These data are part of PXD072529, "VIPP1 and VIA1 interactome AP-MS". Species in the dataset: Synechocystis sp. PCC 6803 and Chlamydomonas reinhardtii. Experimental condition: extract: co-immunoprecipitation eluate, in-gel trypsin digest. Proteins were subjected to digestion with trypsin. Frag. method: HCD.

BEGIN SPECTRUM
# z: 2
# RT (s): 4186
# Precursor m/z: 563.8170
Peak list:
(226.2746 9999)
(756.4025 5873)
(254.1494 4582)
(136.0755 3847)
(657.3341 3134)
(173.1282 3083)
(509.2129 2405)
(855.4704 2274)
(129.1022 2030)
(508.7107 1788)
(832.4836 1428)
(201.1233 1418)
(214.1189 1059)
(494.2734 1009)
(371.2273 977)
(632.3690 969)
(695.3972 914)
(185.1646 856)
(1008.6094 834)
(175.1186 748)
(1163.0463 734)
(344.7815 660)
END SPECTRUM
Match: GTLVVYGYVR
Reliability: 0.99
Not ruled out: n/a
Chemical formula: C53H83N13O14 | Theoretical neutral mass: 1125.6182 Da | Error: +1.1 ppm | Intensity explained: 44% | Cleavages seen: 5 of 9 | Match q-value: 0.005 | From protein: Bms1-type G domain-containing protein (CHLRE_16g673700v5, A0A2K3CVJ5) | Species: Chlamydomonas reinhardtii | Precursor neutral mass: 1125.619 Da | Residues whose order the peaks leave open: G1-L3, G7-V9
Matched peaks:
m/z 756.4025: y6
m/z 254.1494: b3-H2O
m/z 136.0755: imm. Y
m/z 657.3341: y5
m/z 855.4704: y7
m/z 494.2734: y4
m/z 371.2273: b4
m/z 175.1186: y1